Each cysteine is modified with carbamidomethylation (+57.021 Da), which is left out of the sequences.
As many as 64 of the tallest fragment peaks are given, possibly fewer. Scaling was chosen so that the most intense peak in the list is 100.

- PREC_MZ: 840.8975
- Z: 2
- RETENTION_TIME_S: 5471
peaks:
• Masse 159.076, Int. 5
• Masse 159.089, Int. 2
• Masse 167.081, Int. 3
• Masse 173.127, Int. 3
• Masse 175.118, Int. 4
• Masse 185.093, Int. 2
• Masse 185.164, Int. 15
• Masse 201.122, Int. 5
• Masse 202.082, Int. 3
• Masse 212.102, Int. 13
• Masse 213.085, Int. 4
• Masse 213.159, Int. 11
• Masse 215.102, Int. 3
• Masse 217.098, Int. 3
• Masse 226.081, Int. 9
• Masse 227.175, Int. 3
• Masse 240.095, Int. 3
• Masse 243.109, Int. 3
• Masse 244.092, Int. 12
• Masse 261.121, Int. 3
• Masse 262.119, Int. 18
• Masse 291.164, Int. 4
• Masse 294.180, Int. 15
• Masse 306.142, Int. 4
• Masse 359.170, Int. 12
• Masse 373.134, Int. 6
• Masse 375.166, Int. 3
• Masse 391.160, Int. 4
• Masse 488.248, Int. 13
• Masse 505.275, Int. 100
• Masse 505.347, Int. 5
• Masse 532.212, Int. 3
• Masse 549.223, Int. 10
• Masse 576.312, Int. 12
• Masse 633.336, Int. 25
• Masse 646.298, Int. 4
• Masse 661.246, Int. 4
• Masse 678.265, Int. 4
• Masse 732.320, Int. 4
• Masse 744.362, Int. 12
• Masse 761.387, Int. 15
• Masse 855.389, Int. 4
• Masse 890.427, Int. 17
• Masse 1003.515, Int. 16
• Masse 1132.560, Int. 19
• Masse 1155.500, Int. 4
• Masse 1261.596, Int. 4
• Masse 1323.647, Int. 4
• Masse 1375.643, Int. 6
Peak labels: 294.180 -> y2+ +FK; 505.275 -> y4+ +PN; 576.312 -> y5+ +A; 633.336 -> y6+ +G; 761.387 -> y7+ +Q; 890.427 -> y8+ +E; 1003.515 -> y9+ +L; 1132.560 -> y10+ +E; 1261.596 -> y11+ +E; 1375.643 -> y12+ +N; 159.076 -> b2+ +SA; 306.142 -> b3+ +F; 549.223 -> b5+ +NE; 678.265 -> b6+ +E; 488.248 -> y4-NH3+; 744.362 -> y7-NH3+; 661.246 -> b6-NH3+; 212.102 -> internal-PN; 226.081 -> internal-NE-H2O; 244.092 -> internal-NE; 262.119 -> internal-FN; 359.170 -> internal-PNF; 373.134 -> internal-NEE; 391.160 -> internal-FNE
Possible sequences:
1. SAFNEELEQGAPNFK (confident)
Elemental formula: C74H109N19O26 | Calculated mass: 1679.7791 Da | Precursor mass error: +0.8 ppm | Matched intensity: 77% | Cleavages seen: 11 of 14 | Precursor neutral mass: 1679.780 Da | Order taken from the database: S1-A2, P12-N13, F14-K15

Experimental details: The protein sample was treated with trypsin for digestion. Mass spectrometer used: Q Exactive.